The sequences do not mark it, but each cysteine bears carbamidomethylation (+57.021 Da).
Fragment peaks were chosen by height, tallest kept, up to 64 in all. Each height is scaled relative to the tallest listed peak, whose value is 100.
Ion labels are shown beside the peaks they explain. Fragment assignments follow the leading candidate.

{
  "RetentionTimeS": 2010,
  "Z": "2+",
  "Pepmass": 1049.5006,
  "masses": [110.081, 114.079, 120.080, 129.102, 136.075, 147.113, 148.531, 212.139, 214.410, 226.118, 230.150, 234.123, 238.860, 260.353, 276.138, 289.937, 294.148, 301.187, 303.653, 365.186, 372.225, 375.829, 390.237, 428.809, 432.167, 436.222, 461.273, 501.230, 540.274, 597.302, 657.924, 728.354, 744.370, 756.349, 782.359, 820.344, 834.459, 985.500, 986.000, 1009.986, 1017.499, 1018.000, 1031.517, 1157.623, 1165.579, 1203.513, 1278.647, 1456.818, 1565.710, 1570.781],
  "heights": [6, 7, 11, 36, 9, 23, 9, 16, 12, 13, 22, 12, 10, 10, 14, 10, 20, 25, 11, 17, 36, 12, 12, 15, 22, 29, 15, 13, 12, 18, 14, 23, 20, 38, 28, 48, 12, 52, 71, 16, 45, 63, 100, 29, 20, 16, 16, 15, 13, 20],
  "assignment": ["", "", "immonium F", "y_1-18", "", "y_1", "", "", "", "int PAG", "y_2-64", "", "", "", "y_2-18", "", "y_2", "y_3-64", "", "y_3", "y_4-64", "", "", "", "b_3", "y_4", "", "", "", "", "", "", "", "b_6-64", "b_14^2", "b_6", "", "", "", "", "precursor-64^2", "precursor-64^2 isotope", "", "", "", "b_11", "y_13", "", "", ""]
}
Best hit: RCDM[Oxidation]QLPAGTGVNFVAAM[Oxidation]K
Est. probability: 90%
Theoretical neutral mass: 2096.9806 Da | Error: +2.9 ppm | Intensity explained: 46% | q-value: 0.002 | Observed mass: 2096.987 Da | Order taken from the database: R1-D3, M4-L6, P7-G11, V12-F14

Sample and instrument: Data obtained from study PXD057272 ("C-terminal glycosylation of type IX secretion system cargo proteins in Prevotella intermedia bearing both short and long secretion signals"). The sample comes from Prevotella intermedia ATCC 25611 = DSM 20706. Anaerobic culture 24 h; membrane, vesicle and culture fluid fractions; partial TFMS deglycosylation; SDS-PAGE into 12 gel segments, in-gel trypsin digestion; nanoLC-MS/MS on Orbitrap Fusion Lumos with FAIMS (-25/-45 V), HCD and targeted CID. Conditions of this sample: strain: ATCC 25611; medium: brain-heart infusion and tryptic soy broth with hemin, vitamin K and cysteine; time: 24 h growth. For digestion, trypsin was used. Spectrometer: Orbitrap Fusion Lumos.